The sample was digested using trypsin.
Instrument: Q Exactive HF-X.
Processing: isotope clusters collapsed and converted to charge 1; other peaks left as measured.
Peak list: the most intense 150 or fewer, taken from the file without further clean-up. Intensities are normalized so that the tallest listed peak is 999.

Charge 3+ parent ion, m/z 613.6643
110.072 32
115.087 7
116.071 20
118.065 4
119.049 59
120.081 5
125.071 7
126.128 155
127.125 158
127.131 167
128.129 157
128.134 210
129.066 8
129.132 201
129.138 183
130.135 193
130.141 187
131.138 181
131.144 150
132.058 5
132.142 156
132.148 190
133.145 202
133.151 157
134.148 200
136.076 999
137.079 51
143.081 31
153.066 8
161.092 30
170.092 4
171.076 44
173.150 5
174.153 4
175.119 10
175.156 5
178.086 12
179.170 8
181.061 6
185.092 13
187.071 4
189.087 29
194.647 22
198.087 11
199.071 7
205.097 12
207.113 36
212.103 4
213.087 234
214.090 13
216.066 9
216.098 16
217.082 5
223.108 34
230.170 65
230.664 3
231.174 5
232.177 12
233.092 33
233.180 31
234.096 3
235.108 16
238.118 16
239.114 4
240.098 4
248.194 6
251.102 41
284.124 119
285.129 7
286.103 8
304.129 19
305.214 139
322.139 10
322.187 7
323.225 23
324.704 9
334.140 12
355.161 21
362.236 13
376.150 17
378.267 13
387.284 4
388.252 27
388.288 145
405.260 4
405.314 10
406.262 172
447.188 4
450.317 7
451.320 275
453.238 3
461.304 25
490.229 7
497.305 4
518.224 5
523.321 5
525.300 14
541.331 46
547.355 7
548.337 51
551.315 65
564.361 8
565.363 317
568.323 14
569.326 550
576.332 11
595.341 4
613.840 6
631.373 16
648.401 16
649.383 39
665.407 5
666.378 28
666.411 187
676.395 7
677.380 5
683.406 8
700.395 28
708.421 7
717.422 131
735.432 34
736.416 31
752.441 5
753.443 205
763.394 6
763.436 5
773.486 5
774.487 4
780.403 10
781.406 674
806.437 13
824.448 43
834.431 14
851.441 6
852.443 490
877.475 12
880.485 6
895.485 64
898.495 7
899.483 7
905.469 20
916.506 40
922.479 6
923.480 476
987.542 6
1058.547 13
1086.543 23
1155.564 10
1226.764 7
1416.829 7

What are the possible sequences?
[+304.2071]-TYPDAAYSTNK[+304.2071] [firm, 99%]

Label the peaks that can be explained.
- immonium Y, 136.076
- b4, 781.406
- b2, 569.326
- b5, 852.443
- b6, 923.480
- y2, 565.363
- y1, 451.320
- int PD, 213.087
- tag reporter, 128.134
- y4, 753.443
- tag reporter, 133.145
- tag reporter, 129.132
- tag reporter, 134.148
- tag reporter, 130.135
- tag reporter, 132.148
- y3, 666.411
- tag reporter, 130.141
- tag reporter, 129.138
- tag reporter, 131.138
- b1, 406.262
- tag reporter, 127.131
- tag reporter, 127.125
- tag reporter, 133.151
- tag reporter, 128.129
- tag reporter, 132.142
- tag reporter, 126.128
- tag reporter, 131.144
- tag ion, 305.214
- int PDA, 284.124
- b2-H2O, 551.315
- a6, 895.485
- immonium Y isotope, 137.079
- y2-NH3, 548.337
- a2, 541.331
- int ST-H2O, 171.076
- a5, 824.448
- int YS, 251.102
- y5, 916.506
- y3-NH3, 649.383
- int AY-CO, 207.113
- int YS-CO, 223.108
- y4-H2O, 735.432
- int YS-H2O, 233.092
- int AA, 143.081
- y4-NH3, 736.416
- int ST-CO, 161.092
- int ST, 189.087
- b3, 666.378
- b7, 1086.543
- int PDAA, 355.161
- b6-H2O, 905.469
- int AYS-H2O, 304.129
- int YPD, 376.150
- y3-H2O, 648.401
- int AY, 235.108
- int TN, 216.098
- b5-H2O, 834.431
- int PD isotope, 214.090
- a1, 378.267
- int PD-CO, 185.092
- a7, 1058.547
- int TN-H2O, 198.087
- int AYS, 322.139
- b8-H2O, 1155.564
- y3-H2O^2, 324.704
- int PDA isotope, 285.129
- y5-H2O, 898.495
- int AA-CO, 115.087
- y5-NH3, 899.483
- y2-H2O, 547.355
- y6, 987.542
- b4-H2O, 763.394
- int PDAAY, 518.224
- int YPDA, 447.188
- int DA, 187.071
- int YS-H2O isotope, 234.096

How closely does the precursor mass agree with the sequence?
Taking 613.6642 as the calculated m/z, the error equals +0.2 ppm.